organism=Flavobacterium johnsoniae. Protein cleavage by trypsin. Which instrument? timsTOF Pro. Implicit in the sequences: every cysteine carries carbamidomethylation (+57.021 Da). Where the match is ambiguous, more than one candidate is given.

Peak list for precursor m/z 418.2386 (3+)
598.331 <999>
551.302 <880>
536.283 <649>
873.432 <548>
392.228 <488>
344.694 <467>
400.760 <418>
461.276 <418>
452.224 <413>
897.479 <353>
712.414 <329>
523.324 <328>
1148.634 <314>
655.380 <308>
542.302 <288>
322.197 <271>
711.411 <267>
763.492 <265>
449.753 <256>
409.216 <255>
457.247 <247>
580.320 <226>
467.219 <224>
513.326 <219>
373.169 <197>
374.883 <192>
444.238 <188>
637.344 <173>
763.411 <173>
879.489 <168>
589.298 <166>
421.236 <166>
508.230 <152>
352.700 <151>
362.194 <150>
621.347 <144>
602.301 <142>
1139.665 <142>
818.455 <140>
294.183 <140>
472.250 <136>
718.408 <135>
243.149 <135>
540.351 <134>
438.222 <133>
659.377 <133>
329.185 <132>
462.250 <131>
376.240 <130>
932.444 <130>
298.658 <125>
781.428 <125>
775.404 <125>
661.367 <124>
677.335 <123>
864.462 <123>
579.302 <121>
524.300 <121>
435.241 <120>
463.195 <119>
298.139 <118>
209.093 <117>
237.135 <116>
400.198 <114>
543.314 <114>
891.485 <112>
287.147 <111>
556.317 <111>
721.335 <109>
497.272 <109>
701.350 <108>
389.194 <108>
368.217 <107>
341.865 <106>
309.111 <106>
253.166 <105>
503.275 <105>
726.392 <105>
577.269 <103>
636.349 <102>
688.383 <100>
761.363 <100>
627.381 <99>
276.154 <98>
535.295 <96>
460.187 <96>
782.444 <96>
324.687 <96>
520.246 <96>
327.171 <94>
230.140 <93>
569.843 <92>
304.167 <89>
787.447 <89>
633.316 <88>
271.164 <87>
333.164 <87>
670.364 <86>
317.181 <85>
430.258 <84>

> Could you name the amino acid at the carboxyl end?
Residue: lysine (K).

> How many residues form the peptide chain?
Length: 11 residues.

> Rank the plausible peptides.
NKLDALHVNTK [secure, 99%]

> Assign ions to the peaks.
{"y5": 598.331, "y4": 461.276, "y8": 897.479, "b6": 655.380, "b5": 542.302, "y6": 711.411, "y5-H2O": 580.320, "y4-NH3": 444.238, "b2": 243.149, "b7-NH3": 775.404, "y9-NH3^2": 497.272, "b9^2": 503.275, "a6": 627.381, "y7": 782.444, "y10^2": 569.843}

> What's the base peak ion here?
m/z 598.331: y5, the last 5 residues (HVNTK), charge 1+.